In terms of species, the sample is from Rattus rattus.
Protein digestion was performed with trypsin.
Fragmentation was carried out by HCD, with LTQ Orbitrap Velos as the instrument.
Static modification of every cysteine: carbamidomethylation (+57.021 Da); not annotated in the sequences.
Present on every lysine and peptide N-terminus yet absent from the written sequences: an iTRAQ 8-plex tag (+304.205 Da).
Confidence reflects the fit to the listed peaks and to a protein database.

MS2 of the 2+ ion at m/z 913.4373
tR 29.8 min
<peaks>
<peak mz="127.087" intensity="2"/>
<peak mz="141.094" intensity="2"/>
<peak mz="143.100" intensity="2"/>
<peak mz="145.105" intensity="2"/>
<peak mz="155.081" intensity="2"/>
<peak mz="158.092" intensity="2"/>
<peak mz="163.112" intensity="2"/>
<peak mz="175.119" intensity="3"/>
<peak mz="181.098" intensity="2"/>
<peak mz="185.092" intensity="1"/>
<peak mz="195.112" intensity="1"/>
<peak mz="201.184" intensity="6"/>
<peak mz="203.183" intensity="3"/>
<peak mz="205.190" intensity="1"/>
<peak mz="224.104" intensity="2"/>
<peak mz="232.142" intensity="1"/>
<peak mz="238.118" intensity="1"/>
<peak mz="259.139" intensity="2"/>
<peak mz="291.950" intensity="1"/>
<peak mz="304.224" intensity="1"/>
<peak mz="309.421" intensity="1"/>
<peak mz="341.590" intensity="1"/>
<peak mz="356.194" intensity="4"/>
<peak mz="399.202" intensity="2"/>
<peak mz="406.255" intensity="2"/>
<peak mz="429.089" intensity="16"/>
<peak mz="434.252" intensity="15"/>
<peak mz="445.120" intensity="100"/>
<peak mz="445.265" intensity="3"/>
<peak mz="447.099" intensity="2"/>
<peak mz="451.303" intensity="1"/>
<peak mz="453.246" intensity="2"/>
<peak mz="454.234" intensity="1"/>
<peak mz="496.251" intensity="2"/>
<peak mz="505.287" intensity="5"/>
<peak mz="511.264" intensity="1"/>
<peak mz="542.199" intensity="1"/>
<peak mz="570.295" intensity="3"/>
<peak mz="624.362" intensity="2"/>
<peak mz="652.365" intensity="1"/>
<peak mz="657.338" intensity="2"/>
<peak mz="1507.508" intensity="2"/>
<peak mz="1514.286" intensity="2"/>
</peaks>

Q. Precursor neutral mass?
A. By the relation M = (m/z − 1.00728) × 2, M is 1824.860 Da.

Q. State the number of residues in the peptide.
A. The peptide has 15 residues.

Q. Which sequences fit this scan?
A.
1) EAFPM(+15.99)GSESGPPSGR (prob. 0.99)

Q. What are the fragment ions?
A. y1-NH3 (158.092) | y1 (175.119) | y2 (232.142) | y4-NH3 (399.202) | a1 (406.255) | b1 (434.252) | y5-NH3 (496.251) | b2 (505.287) | y6 (570.295) | a3 (624.362) | b3 (652.365) | y7 (657.338)